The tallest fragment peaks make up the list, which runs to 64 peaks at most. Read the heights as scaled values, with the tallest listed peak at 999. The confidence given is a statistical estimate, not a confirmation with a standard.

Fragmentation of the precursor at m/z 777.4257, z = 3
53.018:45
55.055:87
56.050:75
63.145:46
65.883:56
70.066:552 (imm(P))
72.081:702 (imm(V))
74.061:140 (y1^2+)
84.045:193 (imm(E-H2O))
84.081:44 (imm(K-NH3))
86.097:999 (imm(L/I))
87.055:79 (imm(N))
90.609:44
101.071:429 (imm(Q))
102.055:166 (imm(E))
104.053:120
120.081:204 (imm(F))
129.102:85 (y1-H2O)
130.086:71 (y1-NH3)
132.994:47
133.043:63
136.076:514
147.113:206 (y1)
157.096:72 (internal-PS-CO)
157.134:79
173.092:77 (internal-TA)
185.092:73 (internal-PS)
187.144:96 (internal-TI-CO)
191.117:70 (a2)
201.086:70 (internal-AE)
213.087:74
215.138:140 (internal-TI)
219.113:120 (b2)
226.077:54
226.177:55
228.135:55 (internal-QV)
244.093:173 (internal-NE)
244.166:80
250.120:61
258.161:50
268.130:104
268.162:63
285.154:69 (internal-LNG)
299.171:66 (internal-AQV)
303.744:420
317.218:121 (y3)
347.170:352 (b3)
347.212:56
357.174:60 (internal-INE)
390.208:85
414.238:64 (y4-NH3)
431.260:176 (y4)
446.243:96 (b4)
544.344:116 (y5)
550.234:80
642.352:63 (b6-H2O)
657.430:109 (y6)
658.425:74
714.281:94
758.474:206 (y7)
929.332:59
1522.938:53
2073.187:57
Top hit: FAQVTINEPSTAEAITILNGIK, 90%
Cleavages seen: 9 of 21
Protein match: ATP-binding subunit ClpA (ClpA) (FTRO_0050940, A0A3F3H046)
Location: 338-359

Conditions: Source organism: Fructobacillus tropaeoli. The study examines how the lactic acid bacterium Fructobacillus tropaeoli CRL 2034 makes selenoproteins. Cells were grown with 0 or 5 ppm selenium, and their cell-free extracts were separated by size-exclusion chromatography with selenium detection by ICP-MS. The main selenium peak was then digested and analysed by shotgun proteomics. Experimental condition: strain: CRL 2034; material: cell-free extract; medium: MRSf; time: 24 h growth; extract: size-exclusion chromatography selenium peak fraction, trypsin digest. Digest: trypsin. Setup: Q Exactive HF, HCD.